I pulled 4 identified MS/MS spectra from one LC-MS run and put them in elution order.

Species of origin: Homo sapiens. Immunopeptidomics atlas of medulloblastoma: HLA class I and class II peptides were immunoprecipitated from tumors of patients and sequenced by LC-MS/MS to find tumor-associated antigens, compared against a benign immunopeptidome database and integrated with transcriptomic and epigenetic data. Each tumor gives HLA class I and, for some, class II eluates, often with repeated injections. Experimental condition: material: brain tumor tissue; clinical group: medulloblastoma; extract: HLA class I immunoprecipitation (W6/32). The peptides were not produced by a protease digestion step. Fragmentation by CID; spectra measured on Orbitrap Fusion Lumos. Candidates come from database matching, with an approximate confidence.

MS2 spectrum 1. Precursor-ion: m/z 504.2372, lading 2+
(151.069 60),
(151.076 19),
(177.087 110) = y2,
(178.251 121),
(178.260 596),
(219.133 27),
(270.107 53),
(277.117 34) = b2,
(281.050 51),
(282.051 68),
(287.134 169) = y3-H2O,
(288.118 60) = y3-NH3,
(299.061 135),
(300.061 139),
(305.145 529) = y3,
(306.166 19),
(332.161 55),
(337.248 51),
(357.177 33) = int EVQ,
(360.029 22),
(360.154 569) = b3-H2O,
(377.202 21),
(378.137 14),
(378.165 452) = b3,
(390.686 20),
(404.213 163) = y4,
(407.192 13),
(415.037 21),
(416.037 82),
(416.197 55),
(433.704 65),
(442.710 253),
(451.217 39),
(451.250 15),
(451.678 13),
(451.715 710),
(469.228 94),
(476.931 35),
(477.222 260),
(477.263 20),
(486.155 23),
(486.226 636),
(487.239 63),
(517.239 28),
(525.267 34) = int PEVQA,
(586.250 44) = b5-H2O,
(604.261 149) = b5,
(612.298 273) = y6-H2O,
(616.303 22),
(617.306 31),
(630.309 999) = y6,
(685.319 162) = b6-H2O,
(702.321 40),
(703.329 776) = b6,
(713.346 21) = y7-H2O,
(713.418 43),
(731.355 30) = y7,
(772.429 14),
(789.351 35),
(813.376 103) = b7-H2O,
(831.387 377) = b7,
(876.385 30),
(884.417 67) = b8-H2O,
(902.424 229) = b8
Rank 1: EFTPEVQAS 0.99
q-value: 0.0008 | Observed mass: 1006.460 Da

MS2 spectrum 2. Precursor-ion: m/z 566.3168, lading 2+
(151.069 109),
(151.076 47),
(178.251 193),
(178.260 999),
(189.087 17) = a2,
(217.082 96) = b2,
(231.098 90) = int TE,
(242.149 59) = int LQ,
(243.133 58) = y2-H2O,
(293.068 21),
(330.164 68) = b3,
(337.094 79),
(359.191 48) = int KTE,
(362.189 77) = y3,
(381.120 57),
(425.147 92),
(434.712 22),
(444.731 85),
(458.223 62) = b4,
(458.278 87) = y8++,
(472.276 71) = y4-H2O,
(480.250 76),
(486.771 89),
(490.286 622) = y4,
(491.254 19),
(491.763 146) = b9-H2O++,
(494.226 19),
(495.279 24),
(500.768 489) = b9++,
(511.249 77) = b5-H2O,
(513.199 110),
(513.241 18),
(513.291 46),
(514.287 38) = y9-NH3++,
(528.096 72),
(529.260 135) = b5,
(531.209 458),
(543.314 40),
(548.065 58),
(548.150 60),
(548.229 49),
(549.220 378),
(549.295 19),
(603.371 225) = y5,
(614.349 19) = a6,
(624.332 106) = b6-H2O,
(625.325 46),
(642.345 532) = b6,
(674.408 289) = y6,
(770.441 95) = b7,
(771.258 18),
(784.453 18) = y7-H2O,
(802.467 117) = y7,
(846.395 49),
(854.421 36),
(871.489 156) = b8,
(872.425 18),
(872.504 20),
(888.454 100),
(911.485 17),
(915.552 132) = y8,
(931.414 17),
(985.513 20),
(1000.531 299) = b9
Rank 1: SELQAIKTEL 0.99
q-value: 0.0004 | Observed mass: 1130.619 Da

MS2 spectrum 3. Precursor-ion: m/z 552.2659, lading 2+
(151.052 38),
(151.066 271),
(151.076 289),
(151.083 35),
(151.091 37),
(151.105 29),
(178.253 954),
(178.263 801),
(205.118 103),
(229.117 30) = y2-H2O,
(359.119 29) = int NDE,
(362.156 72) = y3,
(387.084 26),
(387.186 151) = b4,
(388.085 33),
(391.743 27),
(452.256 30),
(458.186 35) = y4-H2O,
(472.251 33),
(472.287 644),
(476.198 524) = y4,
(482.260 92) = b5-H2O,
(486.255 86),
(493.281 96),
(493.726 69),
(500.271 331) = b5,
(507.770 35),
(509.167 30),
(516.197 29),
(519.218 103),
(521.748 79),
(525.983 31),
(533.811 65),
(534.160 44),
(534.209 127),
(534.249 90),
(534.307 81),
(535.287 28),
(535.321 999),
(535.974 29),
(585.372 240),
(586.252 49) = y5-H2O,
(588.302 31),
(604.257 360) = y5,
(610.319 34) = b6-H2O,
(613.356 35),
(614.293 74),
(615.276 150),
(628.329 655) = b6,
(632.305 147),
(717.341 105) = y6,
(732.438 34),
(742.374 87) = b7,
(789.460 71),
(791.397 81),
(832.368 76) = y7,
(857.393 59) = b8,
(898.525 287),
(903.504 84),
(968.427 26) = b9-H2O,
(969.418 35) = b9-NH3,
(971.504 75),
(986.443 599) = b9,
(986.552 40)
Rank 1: SLADLQNDEV 0.99
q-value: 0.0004 | Observed mass: 1102.517 Da

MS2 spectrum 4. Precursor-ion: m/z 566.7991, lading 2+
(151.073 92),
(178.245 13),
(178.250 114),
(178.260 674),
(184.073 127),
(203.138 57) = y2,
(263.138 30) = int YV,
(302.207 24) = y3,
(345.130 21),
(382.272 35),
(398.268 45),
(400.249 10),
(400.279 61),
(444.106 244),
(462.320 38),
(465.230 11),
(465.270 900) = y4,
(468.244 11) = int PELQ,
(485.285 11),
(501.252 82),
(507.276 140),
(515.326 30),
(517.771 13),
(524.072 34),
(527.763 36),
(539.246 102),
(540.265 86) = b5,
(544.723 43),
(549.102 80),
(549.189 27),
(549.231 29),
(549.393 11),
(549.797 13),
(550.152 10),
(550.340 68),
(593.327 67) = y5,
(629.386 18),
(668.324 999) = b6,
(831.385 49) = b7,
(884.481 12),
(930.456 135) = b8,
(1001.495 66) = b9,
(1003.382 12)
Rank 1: AEPELQYVAL 0.99
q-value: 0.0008 | Observed mass: 1131.584 Da